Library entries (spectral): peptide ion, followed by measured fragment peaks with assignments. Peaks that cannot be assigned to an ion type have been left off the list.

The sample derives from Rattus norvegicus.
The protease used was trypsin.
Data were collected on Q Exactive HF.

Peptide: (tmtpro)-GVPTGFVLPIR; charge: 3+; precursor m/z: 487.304
120.081, 51 (imm. F)
158.092, 2 (y1-NH3)
171.113, 4 (internal-PT-CO)
175.119, 16 (y1)
177.102, 5 (internal-GF-CO)
181.097, 5 (internal-PT-H2O)
183.149, 6 (internal-LP-CO)
193.131, 2 (y3 2+)
199.107, 2 (internal-PT)
205.097, 3 (internal-GF)
211.144, 5 (internal-LP)
271.177, 3 (y2-NH3)
288.203, 2 (y2)
304.166, 3 (internal-GFV)
305.214, 3 (intact tag)
362.236, 33 (b1)
367.245, 2 (y3-H2O)
368.229, 17 (y3-NH3)
385.256, 42 (y3)
433.309, 25 (a2)
461.304, 100 (b2)
481.311, 2 (y4-NH3)
498.340, 18 (y4)
597.408, 12 (y5)
641.394, 5 (b4-H2O)
659.405, 3 (b4)
698.415, 2 (b5-H2O)
716.426, 10 (b5)
744.476, 3 (y6)
801.498, 6 (y7)
863.493, 2 (b6)
902.544, 2 (y8)
Match confidence: firm

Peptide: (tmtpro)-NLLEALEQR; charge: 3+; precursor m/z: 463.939
157.133, 5 (internal-AL-CO)
158.092, 4 (y1-NH3)
173.092, 2 (internal-EA-CO)
175.119, 13 (y1)
185.128, 2 (internal-AL)
201.087, 3 (internal-EA)
215.139, 3 (internal-LE-CO)
240.098, 3 (internal-EQ-H2O)
243.134, 5 (internal-LE)
258.108, 2 (internal-EQ)
286.151, 8 (y2-NH3)
296.159, 2 (internal-LEA-H2O)
303.177, 25 (y2)
305.214, 5 (intact tag)
314.170, 2 (internal-LEA)
391.262, 5 (a1)
414.210, 4 (y3-H2O)
415.194, 3 (y3-NH3)
419.257, 78 (b1)
432.220, 19 (y3)
504.346, 25 (a2)
528.277, 2 (y4-NH3)
532.341, 100 (b2)
545.304, 19 (y4)
616.341, 37 (y5)
617.430, 3 (a3)
645.425, 20 (b3)
727.371, 15 (y6-H2O)
745.383, 65 (y6)
746.469, 1 (a4)
774.467, 12 (b4)
845.504, 4 (b5)
858.467, 4 (y7)
Match confidence: firm

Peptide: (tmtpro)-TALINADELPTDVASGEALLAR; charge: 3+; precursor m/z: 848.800
158.092, 3 (y1-NH3)
171.113, 5 (internal-VA)
175.119, 8 (y1)
186.087, 8 (internal-NA)
187.071, 3 (internal-AD)
199.108, 4 (internal-PT)
228.134, 6 (internal-IN)
245.077, 8 (internal-DE)
296.124, 5 (internal-PTD-H2O)
301.114, 7 (internal-NAD)
305.215, 6 (intact tag)
314.135, 16 (internal-PTD)
359.240, 3 (y3)
406.262, 7 (b1)
413.200, 8 (internal-PTDV)
477.299, 12 (b2)
484.240, 3 (internal-PTDVA)
543.363, 6 (y5)
562.387, 3 (a3)
590.383, 56 (b3)
703.468, 54 (b4)
729.426, 14 (y7)
816.458, 26 (y8)
817.512, 21 (b5)
887.493, 29 (y9)
888.549, 17 (b6)
986.563, 22 (y10)
1003.575, 19 (b7)
1101.592, 16 (y11)
1104.623, 4 (a8)
1132.618, 35 (b8)
1202.637, 13 (y12)
1245.702, 18 (b9)
1281.678, 10 (y13-H2O)
1299.692, 100 (y13)
1412.774, 4 (y14)
Match confidence: firm